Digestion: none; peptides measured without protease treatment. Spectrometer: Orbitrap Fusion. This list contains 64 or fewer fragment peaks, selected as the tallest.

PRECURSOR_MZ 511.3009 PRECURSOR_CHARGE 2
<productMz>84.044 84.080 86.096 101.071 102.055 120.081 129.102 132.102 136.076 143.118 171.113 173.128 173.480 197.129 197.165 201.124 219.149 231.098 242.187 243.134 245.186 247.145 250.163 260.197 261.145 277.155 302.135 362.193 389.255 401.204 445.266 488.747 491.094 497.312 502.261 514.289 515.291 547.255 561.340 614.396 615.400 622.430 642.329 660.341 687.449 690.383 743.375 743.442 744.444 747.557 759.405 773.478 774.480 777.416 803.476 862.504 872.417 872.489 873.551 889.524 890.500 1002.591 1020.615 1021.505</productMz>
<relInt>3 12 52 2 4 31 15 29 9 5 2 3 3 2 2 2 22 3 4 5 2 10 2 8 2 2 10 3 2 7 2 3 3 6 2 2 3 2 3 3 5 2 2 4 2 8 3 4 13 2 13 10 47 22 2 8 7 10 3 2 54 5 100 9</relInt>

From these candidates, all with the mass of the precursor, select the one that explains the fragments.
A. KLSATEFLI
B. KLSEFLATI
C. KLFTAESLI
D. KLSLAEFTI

Option C.

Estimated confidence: 0.99
Peak annotations: Imm-E-H2O at 84.044, Imm-K-NH3 at 84.080, Imm-L/I at 86.096, Imm-E at 102.055, Imm-F at 120.081, y1 at 132.102, b2 at 242.187, y2 at 245.186, int TAE at 302.135, b3 at 389.255, int AESL at 401.204, y5-H2O at 514.289, b5 at 561.340, b6 at 690.383, b7-H2O at 759.405, b7 at 777.416, a8 at 862.504, b8-H2O at 872.489, b8 at 890.500